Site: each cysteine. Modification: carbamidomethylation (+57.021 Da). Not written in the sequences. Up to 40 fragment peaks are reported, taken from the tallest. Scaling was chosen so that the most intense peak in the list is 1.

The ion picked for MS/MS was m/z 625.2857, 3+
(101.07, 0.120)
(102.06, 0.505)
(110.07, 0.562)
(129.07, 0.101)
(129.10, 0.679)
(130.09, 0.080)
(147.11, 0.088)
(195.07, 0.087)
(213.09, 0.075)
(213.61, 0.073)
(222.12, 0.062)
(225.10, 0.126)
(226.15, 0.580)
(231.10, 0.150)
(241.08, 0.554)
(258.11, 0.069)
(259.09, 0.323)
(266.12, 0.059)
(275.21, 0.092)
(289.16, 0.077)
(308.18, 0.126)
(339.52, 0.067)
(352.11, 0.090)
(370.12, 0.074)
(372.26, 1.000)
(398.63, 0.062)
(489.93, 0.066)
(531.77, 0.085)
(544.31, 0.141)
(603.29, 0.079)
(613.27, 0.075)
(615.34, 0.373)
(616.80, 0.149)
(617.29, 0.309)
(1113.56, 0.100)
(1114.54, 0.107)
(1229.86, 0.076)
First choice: EEEEQKEGGDGAAGDPKK
Conf.: good, 90%
Competing matches: nothing close
Formula: C75H120N22O34
Monoisotopic mass: 1872.8337 Da
Precursor mass error: +0.8 ppm
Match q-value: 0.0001
Measured neutral mass: 1872.835 Da
Residues whose order the peaks leave open: E3-A12, G14-D15
Labelled peaks:
y1: 147.11
y2: 275.21
y3: 372.26
y5: 544.31
y6: 615.34
y6++: 308.18
b2: 259.09
y1-H2O: 129.10
y1-NH3: 130.09
b2-H2O: 241.08
b3-H2O: 370.12
a1: 102.06
a2: 231.10
GA internal: 129.07
DP internal: 213.09
PK internal: 226.15
EQ internal: 258.11
imm(Q): 101.07

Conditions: Taxonomy: Homo sapiens. The sample: strain: peripheral blood mononuclear cells; material: whole cell lysate; extract: affinity pull-down on immobilised UNC0965 (biotinylated UNC0638). Proteolysis: trypsin. Instrument of acquisition: Q Exactive. The software merged each recognised isotope cluster into one peak at charge 1.